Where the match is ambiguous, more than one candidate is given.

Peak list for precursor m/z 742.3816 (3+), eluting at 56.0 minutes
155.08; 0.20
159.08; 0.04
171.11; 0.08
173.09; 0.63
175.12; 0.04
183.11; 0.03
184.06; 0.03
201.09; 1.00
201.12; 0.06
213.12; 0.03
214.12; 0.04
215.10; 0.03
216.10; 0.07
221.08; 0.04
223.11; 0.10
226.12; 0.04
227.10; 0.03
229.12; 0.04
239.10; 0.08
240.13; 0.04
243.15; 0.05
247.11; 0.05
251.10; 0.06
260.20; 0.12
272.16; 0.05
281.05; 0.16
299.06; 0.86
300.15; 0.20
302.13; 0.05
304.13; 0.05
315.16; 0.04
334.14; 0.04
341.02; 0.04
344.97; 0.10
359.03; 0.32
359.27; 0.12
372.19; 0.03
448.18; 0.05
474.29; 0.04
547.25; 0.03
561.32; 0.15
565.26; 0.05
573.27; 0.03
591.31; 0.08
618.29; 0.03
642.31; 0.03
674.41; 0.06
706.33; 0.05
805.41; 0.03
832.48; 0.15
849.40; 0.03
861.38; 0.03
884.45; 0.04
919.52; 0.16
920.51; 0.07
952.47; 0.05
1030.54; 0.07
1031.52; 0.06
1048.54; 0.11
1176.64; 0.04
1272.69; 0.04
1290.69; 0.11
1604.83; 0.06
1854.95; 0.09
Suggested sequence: AEVASYTNVNKESGTLSDVIK (99%)
Modifications: none; Matched intensity: 60%; Backbone bonds with an ion: 15 of 20; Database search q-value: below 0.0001; Observed mass: 2224.123 Da; Residues the ladder does not order: A1-E2, T7-V9, G14-T15, I20-K21
Peak annotations: int(AS) (159.08); int(VA) (171.11); a2 (173.09); int(LS-H2O) (183.11); b2 (201.09); int(LS) (201.12); int(NV) (214.12); int(DV) (215.10); int(TN) (216.10); int(SY-CO) (223.11); int(EV) (229.12); int(NK) (243.15); int(SY) (251.10); y2 (260.20); a3 (272.16); b3 (300.15); int(SDV) (302.13); int(TNV) (315.16); y3 (359.27); int(NKE) (372.19); y4 (474.29); y5 (561.32); y6 (674.41); y8 (832.48); y16(2+) (884.45); y9 (919.52); y10-H2O (1030.54); y10-NH3 (1031.52); y10 (1048.54); y11 (1176.64); y12-H2O (1272.69); y12 (1290.69); y15 (1604.83); y17 (1854.95)
Likely interfering peptide: GNKVDIVKGEAYFVDSETVR/3 at m/z 742.72, with y1 (175.12); y5 (591.31); y6 (706.33); y7 (805.41); y8 (952.47)

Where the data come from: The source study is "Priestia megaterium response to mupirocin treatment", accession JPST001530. The origin of the sample is Priestia megaterium NBRC 15308 = ATCC 14581. Recorded for this sample: strain: NBRC 15308 (ATCC 14581). Enzymatic digestion was performed using trypsin. The mass spectrometer used for acquisition was Q Exactive.